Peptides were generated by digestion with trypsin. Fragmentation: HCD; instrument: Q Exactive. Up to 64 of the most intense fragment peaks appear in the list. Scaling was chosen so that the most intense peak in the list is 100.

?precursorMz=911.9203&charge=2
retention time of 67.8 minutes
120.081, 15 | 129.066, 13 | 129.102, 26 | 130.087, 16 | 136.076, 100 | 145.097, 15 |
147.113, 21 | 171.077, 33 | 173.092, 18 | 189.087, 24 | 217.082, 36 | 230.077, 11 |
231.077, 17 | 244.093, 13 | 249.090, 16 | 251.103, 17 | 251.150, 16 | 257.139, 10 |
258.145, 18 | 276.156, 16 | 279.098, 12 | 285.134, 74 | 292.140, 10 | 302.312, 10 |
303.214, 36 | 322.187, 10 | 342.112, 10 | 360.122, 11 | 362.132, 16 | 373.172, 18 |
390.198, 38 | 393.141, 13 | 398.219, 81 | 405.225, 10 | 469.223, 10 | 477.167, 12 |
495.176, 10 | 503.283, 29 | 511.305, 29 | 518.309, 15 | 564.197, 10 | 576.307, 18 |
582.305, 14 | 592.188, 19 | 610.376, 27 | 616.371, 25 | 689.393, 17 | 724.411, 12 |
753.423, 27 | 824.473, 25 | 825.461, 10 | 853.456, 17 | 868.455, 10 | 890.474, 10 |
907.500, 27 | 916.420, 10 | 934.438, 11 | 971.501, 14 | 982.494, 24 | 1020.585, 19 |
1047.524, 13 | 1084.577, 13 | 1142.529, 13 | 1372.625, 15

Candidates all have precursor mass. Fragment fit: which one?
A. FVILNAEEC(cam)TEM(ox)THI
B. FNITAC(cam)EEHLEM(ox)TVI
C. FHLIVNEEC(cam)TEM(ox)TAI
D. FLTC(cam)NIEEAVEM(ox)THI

C, peptide FHLIVNEEC(cam)TEM(ox)TAI. Count the b and y ions that match: 0 for A, 0 for B, 9 for C and 0 for D.

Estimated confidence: near certain
Peak identities: 120.081 is imm(F) | 257.139 is a2 | 285.134 is b2 | 398.219 is b3 | 511.305 is b4 | 610.376 is b5 | 724.411 is b6 | 825.461 is a7 | 853.456 is b7 | 982.494 is b8 | 1142.529 is b9 | 1372.625 is b11